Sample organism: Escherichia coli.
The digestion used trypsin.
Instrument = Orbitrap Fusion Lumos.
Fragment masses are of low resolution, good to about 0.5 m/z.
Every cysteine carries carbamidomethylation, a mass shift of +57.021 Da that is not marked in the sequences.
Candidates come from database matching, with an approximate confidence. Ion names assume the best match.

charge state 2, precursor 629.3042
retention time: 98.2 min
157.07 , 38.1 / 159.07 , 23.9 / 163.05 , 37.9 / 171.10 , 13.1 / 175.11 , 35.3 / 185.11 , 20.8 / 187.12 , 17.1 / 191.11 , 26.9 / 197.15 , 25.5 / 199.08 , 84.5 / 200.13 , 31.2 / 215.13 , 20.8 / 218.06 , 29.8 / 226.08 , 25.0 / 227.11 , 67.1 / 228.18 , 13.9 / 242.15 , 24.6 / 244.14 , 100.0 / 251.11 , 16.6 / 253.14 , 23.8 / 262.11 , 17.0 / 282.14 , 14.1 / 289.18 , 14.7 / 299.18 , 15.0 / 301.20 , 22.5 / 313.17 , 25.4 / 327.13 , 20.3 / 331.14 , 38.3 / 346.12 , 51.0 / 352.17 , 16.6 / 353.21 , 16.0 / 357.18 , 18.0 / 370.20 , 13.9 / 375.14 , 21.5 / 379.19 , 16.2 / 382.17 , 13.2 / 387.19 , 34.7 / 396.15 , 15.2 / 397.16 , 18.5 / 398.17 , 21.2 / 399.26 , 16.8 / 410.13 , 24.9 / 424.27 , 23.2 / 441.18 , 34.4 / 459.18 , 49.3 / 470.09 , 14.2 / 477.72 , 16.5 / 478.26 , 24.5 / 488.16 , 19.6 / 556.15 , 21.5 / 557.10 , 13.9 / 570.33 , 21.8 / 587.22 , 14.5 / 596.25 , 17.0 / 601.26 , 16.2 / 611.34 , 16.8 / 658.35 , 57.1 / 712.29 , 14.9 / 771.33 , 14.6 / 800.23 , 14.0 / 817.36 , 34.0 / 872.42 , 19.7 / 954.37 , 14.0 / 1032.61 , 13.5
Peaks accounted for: 244.14 [y2 +PK], 331.14 [y3 +S], 817.36 [y7], 954.37 [y8 +H], 477.72 [y8++], 191.11 [b1 +[Carbamyl]-F], 441.18 [b3 +LH], 556.15 [b4 +D], 226.08 [y2-H2O], 227.11 [y2-NH3], 313.17 [y3-H2O], 163.05 [a1], 159.07 [imm(W)]
Rank 1: [Carbamyl]-FLHDGQWSPK
P(correct): 80%
Observed mass: 1256.594 Da